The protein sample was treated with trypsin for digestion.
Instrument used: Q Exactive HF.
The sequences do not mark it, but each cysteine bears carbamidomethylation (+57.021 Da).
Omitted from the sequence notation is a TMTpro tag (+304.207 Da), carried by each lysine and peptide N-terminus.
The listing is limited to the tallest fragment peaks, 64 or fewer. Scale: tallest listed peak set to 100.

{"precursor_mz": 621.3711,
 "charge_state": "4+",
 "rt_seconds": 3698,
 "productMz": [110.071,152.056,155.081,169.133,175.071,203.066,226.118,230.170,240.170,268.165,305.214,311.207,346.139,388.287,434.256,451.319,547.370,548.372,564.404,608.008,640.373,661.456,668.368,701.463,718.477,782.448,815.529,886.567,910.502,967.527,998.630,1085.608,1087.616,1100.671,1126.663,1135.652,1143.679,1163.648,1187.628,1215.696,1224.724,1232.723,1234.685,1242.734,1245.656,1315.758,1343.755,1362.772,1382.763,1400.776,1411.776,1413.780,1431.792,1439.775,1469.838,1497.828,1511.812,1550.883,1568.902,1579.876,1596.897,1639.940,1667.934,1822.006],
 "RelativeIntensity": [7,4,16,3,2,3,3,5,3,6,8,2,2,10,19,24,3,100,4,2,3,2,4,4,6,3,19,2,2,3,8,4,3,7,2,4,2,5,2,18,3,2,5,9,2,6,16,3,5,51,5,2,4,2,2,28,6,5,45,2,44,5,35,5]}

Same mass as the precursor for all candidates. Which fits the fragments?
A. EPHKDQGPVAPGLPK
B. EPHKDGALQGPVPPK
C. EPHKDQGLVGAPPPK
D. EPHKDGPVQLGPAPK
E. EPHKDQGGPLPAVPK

Result: A, EPHKDQGPVAPGLPK. Looking at matched b and y ions, we get 17 for A, 7 for B, 8 for C, 8 for D and 11 for E.

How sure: 0.99
Identified fragments: [(451.319, "y1 +K"), (548.372, "y2 +P"), (661.456, "y3 +L"), (718.477, "y4 +G"), (815.529, "y5 +P"), (886.567, "y6 +A"), (434.256, "b1 +E"), (668.368, "b3 +PH"), (1100.671, "b4 +K"), (1215.696, "b5 +D"), (1343.755, "b6 +Q"), (1400.776, "b7 +G"), (1497.828, "b8 +P"), (1596.897, "b9 +V"), (1667.934, "b10 +A"), (1822.006, "b12 +PG"), (608.008, "b12+++"), (1382.763, "b7-H2O"), (1579.876, "b9-NH3"), (640.373, "a3"), (1315.758, "a6"), (1469.838, "a8"), (1568.902, "a9"), (1639.940, "a10"), (155.081, "internal GP"), (226.118, "internal APG"), (268.165, "internal PVA"), (782.448, "internal PHKD"), (910.502, "internal PHKDQ"), (967.527, "internal PHKDQG"), (110.071, "imm. H"), (305.214, "whole tag")]